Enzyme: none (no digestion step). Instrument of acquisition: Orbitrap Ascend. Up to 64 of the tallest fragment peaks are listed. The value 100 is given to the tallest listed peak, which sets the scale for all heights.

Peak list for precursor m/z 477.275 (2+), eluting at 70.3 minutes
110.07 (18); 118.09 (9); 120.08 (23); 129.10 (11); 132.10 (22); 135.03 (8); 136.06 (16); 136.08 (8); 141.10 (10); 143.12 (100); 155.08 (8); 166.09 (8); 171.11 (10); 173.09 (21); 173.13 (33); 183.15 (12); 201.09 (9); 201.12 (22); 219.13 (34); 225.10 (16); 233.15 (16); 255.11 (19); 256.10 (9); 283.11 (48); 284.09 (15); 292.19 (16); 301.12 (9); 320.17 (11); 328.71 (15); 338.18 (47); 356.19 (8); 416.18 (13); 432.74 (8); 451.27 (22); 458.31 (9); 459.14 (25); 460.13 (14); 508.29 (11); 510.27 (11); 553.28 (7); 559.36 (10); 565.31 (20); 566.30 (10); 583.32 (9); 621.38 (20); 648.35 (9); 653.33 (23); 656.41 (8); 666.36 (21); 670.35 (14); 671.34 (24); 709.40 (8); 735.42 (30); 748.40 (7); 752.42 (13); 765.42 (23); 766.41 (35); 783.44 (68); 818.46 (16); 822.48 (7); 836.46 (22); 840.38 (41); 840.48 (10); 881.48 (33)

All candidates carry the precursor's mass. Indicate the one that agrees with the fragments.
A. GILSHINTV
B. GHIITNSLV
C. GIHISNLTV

GILSHINTV, choice A. Match counts for b and y ions: 10 for A, 2 for B and 7 for C.

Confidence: almost certain
Peak identities: 110.07 [immonium H], 118.09 [y1], 143.12 [a2], 171.11 [b2], 201.12 [y2-18], 219.13 [y2], 225.10 [SH internal], 320.17 [LSH-18 internal], 338.18 [LSH internal], 451.27 [ILSH internal], 508.29 [b5], 565.31 [y5-18], 566.30 [y5-17], 583.32 [y5], 621.38 [b6], 653.33 [y6-17], 670.35 [y6], 735.42 [b7], 765.42 [y7-18], 766.41 [y7-17], 783.44 [y7], 818.46 [b8-18], 836.46 [b8]